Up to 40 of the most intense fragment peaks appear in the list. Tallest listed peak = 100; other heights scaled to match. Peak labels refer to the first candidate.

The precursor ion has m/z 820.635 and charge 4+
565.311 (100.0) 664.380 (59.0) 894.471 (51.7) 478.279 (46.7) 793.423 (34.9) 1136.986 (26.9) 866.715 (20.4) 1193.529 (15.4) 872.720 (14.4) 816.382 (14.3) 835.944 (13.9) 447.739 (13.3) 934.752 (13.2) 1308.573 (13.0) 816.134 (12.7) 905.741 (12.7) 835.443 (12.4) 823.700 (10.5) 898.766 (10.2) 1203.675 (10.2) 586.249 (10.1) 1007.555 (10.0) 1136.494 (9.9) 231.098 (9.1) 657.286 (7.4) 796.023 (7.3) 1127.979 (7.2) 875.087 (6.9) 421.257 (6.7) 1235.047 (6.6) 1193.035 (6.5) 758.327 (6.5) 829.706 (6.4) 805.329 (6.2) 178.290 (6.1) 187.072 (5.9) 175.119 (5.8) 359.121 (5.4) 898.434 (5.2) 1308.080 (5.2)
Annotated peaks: y1 (175.12), y3 (421.26), y4 (478.28), y5 (565.31), y6 (664.38), y7 (793.42), y8 (894.47), y8 2+ (447.74), y9 (1007.56), y11 (1203.68), y15 2+ (835.44), y24 3+ (875.09), y25 3+ (898.77), b4 (359.12), b6 (586.25), b7 (657.29), b22 2+ (1136.99), b23 2+ (1193.53), b25 2+ (1308.57), b22-H2O 2+ (1127.98), b24-H2O 2+ (1235.05), p-H2O 4+ (816.13), p-NH3 4+ (816.38), int. GE (187.07), int. TE (231.10), y15 2+ iso1 (835.94)
Hits: {"GDGEQVAGGETVANWDPHTMPVITEVSGFVR, carrying an aluminium ion in place of three protons (+23.958 Da) at an undetermined site": 0.40}
Neutral mass: 3278.511 Da

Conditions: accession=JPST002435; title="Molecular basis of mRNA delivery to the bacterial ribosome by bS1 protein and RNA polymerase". organism=Escherichia coli. Experimental condition: fraction: peptide SEC fraction 6. For digestion, trypsin was used. The measurements used Orbitrap Fusion Lumos as the mass spectrometer and HCD for fragmentation.